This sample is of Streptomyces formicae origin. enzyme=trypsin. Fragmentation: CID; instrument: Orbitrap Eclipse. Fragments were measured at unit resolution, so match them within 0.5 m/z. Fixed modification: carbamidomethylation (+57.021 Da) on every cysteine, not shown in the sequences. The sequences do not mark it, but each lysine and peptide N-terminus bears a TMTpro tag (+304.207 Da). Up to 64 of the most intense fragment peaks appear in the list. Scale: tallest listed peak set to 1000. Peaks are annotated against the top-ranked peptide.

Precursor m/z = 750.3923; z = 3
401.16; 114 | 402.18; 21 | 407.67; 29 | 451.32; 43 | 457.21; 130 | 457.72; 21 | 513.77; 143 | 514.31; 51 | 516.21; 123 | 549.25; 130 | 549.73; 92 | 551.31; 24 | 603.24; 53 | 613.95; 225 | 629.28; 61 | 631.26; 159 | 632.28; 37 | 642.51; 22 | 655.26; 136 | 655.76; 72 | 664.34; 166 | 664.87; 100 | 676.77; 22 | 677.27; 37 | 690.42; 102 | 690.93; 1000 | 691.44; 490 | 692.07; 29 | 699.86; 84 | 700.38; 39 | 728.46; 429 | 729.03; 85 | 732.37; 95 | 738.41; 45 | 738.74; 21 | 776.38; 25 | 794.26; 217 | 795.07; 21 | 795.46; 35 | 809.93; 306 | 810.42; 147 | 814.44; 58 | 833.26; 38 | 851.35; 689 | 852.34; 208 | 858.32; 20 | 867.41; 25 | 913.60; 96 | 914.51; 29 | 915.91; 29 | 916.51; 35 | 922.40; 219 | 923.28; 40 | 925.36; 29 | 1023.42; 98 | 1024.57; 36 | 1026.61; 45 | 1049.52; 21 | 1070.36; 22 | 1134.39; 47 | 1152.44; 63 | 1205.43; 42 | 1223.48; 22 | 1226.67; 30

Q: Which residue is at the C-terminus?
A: Residue: arginine (R).

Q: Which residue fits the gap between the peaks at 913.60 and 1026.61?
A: The gap amounts to 113.01; the matching residue is leucine or isoleucine (L/I) at residue mass 113.08.

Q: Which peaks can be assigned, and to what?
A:
y3 +PER	401.16
y4 +D	516.21
y5 +D	631.26
y6 +Y	794.26
y7 +G	851.35
y8 +A	922.40
y9 +T	1023.42
y10 +E	1152.44
y11 +A	1223.48
b5	814.44
b6 +V	913.60
b7 +L	1026.61
b7(2+)	513.77
b9 +AE	1226.67
b9(2+)	613.95
b10(2+) +T	664.34
b11(2+) +A	699.86
b12(2+) +G	728.46
b13(2+) +Y	809.93
y6-18	776.38
b11-18(2+)	690.93
y3+i	402.18
y5+i	632.28
y6+i	795.07
y7+i	852.34
b6+i	914.51
y8+i	923.28
y9+i	1024.57

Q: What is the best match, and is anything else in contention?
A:
1. IDPLAVLAETAGYDDPER (prob. 0.99)

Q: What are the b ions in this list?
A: b5, b6, b7, b9, b10, b11, b12 and b13.

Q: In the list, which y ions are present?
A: y3, y4, y5, y6, y7, y8, y9, y10 and y11.